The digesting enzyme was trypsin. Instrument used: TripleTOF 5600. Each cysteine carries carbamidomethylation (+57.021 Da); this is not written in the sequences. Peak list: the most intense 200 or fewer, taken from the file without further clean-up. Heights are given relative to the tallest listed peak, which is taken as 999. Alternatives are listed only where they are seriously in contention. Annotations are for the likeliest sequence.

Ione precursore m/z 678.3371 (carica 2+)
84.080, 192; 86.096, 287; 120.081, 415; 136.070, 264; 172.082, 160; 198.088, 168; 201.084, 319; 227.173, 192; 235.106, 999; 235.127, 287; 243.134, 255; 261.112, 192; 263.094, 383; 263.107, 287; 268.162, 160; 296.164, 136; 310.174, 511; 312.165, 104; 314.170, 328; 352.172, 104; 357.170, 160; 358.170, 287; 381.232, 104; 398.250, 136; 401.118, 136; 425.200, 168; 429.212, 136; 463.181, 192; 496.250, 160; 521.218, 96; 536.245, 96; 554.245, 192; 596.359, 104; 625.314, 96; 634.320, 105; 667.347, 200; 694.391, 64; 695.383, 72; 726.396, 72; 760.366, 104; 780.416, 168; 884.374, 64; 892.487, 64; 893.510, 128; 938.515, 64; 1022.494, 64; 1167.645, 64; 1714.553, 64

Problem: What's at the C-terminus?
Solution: The residue is lysine (K).

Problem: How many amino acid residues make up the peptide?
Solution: The peptide has 11 residues.

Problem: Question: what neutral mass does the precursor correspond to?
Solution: Result 1354.660 Da; calc: (m/z − 1.00728) × 2.

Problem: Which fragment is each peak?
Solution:
  235.106 a2
  310.174 y2
  120.081 imm. F
  314.170 internal-AEL
  86.096 imm. L/I
  263.107 b2
  554.245 y4
  84.080 imm. K-NH3
  463.181 b4
  425.200 y3
  780.416 y6
  893.510 y7
  536.245 y4-H2O

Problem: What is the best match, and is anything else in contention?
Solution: DFAELLLEDYK, firm

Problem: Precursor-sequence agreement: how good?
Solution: Computed m/z 678.3401, giving -4.4 ppm error.